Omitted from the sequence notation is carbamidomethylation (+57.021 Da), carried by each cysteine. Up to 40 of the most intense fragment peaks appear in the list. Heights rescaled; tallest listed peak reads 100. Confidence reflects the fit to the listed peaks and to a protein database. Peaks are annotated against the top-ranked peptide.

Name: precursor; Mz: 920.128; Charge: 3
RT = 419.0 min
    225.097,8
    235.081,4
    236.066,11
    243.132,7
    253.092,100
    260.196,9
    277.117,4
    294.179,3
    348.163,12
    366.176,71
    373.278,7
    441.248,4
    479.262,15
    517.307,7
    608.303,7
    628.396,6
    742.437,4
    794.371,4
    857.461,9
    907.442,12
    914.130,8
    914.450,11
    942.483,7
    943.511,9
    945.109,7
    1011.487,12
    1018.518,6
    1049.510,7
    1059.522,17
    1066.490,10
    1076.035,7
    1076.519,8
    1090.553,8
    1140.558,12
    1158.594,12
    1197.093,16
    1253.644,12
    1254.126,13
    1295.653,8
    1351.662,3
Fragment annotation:
m/z 260.20: y2 +LK
m/z 373.28: y3 +L
m/z 628.40: y6 +PSA
m/z 742.44: y7 +N
m/z 857.46: y8 +D
m/z 1059.52: y10 +SD
m/z 1158.59: y11 +V
m/z 1295.65: y12 +H
m/z 1018.52: y18²⁺
m/z 1076.04: y19²⁺ +D
m/z 1140.56: y20²⁺ +E
m/z 1197.09: y21²⁺ +I
m/z 1253.64: y22²⁺ +L
m/z 253.09: b2 +DH
m/z 366.18: b3 +L
m/z 479.26: b4 +I
m/z 608.30: b5 +E
m/z 794.37: b7 +DA
m/z 907.44: b8 +L
m/z 235.08: b2-H2O
m/z 348.16: b3-H2O
m/z 225.10: a2
m/z 914.13: p-H2O³⁺
m/z 914.45: p-NH3³⁺
m/z 243.13: internal IE
Candidate: DHLIEDALWQLEHVSDDNPSALLK
Est. probability: 0.99
Alternative assignments: nothing close
Modifications: none
Intensity explained: 77%
Backbone bonds with an ion: 15 of 23
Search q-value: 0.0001
Protein match: HECT-type E3 ubiquitin transferase (TRIADDRAFT_32725, B3SBA4)
Neutral mass: 2757.362 Da
Order not fixed by the main ion series: D1-H2, W9-E12, S15-D16, P19-A21, L23-K24

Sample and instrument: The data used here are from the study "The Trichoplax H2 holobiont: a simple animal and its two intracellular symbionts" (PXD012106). The sample material stems from Trichoplax sp. H2. FASP digestion of pooled Trichoplax (10 or 30 animals), 0.8-3 ug peptide, nanoLC 75 cm C18 column with 460 min gradient, Q Exactive Plus. Sample conditions: material: whole animals. Protease: trypsin. The data were collected using HCD fragmentation.